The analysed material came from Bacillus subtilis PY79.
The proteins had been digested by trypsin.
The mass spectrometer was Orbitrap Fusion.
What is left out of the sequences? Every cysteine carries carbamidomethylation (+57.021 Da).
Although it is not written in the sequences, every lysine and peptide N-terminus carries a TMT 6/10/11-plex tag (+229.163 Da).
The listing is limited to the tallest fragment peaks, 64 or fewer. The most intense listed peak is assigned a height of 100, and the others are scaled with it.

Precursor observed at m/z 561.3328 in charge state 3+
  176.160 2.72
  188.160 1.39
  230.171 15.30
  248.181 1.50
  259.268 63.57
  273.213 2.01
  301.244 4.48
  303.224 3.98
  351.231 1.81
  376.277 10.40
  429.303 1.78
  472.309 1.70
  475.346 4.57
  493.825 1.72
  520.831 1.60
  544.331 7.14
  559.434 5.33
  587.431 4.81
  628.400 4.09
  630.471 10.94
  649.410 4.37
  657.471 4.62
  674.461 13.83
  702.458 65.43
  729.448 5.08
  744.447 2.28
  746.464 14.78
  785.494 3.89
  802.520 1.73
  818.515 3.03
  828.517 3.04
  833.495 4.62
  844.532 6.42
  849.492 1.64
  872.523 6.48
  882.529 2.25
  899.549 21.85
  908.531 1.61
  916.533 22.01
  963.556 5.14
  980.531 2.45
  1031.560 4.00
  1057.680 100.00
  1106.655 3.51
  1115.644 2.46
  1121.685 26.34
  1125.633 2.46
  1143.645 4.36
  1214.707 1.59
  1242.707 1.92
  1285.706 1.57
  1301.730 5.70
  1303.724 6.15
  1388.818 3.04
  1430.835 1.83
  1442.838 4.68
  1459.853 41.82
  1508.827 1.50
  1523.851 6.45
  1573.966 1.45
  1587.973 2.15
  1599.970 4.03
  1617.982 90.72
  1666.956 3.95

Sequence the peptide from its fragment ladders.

Neutral precursor mass: 1680.977 Da, from m/z 561.3328 at charge 3+.

In the y series, reading runs from the C-terminus and begins at water plus a proton (19.018):
y1 376.277: +357.259 = K(+229.16)
y2 475.346: +99.069 = V
y4 649.410: +174.064 = possibly S + S
y5 746.464: +97.054 = P
y6 833.495: +87.031 = S
y7 980.531: +147.036 = M(+15.99)
The whole peptide (MH+) lies 701.45 above the last y ion, matching a gap (could be D + K(+229.16), after taking off the terminal +229.16, in either order)

b series, read from the N-terminus, starting from a proton (1.007):
b1 587.431: +586.424 = K(+229.16) with the terminal +229.16
b2 702.458: +115.027 = D
b3 849.492: +147.034 = M(+15.99)

Sequence with mass gaps: KDM[Oxidation]SP<174.064>VK.

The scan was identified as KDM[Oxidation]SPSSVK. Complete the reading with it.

SS accounts for the 174.064 gap (calc. 174.064).
The peptide's calculated mass is 1680.969 Da.

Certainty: near certain
Explained peaks: whole tag = 230.171 | y1 = 376.277 | y2 = 475.346 | a1 = 559.434 | b1 = 587.431 | y4 = 649.410 | a2 = 674.461 | b2 = 702.458 | y5 = 746.464 | b3-CH4SO = 785.494 | y6 = 833.495 | b3 = 849.492 | b4-CH4SO = 872.523 | y7-CH4SO = 916.533 | y7 = 980.531 | y8-CH4SO = 1031.560 | b7-CH4SO = 1143.645 | b8-CH4SO = 1242.707